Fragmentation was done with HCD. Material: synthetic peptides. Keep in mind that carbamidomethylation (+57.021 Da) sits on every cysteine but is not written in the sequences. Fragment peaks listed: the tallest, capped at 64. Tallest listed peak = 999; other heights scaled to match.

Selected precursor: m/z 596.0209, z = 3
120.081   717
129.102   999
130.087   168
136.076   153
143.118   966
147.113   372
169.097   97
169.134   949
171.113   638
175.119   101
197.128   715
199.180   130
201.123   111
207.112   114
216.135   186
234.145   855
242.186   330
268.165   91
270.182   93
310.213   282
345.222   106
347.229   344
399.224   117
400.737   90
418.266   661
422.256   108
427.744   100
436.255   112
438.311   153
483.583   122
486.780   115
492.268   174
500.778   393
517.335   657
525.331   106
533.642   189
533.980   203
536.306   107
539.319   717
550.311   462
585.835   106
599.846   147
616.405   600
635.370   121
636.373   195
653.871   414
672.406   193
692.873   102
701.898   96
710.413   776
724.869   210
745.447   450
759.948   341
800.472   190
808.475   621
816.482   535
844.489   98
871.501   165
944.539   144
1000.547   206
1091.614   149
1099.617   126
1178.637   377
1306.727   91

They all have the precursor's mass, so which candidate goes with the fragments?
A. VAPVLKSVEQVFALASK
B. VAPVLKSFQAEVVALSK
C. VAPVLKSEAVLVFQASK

B.

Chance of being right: 0.99
Peaks accounted for: 120.081 -> F immonium, 129.102 -> y1-H2O, 130.087 -> y1-NH3, 143.118 -> a2, 147.113 -> y1, 169.097 -> internal-AP, 169.134 -> internal-PV-CO, 171.113 -> b2, 197.128 -> internal-PV, 201.123 -> y4-NH3^2+, 216.135 -> y2-H2O, 234.145 -> y2, 242.186 -> internal-LK, 268.165 -> b3, 270.182 -> internal-VVA, 310.213 -> internal-PVL, 347.229 -> y3, 399.224 -> internal-AEVV, 418.266 -> y4, 438.311 -> internal-PVLK, 517.335 -> y5, 539.319 -> y15^3+, 585.835 -> b11^2+, 616.405 -> y6, 635.370 -> b12^2+, 653.871 -> y12^2+, 672.406 -> internal-PVLKSF, 701.898 -> y13-NH3^2+, 710.413 -> y13^2+, 745.447 -> y7, 759.948 -> y14^2+, 808.475 -> y15^2+, 816.482 -> y8, 944.539 -> y9, 1091.614 -> y10, 1178.637 -> y11, 1306.727 -> y12